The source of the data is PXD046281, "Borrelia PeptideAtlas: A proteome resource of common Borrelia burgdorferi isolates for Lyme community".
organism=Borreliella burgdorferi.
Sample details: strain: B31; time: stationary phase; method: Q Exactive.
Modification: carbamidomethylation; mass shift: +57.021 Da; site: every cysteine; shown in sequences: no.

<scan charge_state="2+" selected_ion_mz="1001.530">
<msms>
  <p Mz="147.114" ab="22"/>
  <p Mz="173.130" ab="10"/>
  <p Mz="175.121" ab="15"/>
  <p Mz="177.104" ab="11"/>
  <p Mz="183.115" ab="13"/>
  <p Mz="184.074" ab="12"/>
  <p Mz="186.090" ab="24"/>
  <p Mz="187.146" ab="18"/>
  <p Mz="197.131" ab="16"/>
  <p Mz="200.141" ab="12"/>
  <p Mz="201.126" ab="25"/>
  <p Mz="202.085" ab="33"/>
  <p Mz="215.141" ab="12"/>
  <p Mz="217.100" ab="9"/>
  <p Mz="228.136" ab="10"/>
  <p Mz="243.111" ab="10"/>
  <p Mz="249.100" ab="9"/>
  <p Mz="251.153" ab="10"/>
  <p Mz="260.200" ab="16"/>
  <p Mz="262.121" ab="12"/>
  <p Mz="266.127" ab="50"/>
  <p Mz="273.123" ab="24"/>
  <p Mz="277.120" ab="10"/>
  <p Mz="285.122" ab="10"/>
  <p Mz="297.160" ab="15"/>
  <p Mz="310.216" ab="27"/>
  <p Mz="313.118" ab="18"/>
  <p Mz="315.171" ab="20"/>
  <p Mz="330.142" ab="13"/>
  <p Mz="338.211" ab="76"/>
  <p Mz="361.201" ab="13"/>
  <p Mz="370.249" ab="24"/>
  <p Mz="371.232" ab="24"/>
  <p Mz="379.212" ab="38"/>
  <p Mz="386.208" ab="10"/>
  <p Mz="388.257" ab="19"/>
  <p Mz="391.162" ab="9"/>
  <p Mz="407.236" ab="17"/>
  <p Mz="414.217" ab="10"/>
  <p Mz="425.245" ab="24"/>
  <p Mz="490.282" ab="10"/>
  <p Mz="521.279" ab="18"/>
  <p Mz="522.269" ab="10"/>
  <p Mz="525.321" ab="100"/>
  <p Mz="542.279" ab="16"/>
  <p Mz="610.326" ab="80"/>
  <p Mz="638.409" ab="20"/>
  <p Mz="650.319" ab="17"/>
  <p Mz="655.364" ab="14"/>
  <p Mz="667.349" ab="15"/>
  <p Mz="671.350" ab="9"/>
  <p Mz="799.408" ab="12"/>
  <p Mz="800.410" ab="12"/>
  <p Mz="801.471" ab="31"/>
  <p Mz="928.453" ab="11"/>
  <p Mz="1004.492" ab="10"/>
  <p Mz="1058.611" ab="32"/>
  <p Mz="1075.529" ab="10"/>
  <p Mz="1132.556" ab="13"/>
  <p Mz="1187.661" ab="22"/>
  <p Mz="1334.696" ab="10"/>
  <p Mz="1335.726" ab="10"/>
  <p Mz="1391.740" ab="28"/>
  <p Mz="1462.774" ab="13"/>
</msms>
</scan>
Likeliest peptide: [Gln->pyro-Glu]-QIISNAGFEGSIYIHQIK as its M+1 isotope
Confidence: 0.90
Other contenders: none close
Mods: cyclisation to pyroglutamate on the N-terminus
Elemental formula: C92H141N23O27
Explained intensity: 78%
Order taken from the database: Q1-I3, G10-I12
Fragment matches: y1 (147.114) | y2 (260.200) | y3 (388.257) | y4 (525.321) | y5 (638.409) | y6 (801.471) | y9 (1058.611) | y10 (1187.661) | y12 (1391.740) | y13 (1462.774) | b3 (338.211) | b4 (425.245) | b6 (610.326) | b7 (667.349) | y3-H2O (370.249) | y3-NH3 (371.232) | b4-H2O (407.236) | b5-H2O (521.279) | b7-NH3 (650.319) | a2 (197.131) | a3 (310.216) | int. IS-CO (173.130) | int. IS-H2O (183.115) | int. SN-H2O (184.074) | int. NA (186.090) | int. IS (201.126) | int. SN (202.085) | int. NAG (243.111) | int. IH (251.153) | int. HQ (266.127) | int. SNA (273.123) | int. FE (277.120) | int. ISN-H2O (297.160) | int. ISN (315.171) | int. SNAG (330.142) | int. IHQ (379.212) | int. ISNA (386.208) | int. GFEG (391.162) | int. YIH (414.217) | int. YIHQ (542.279)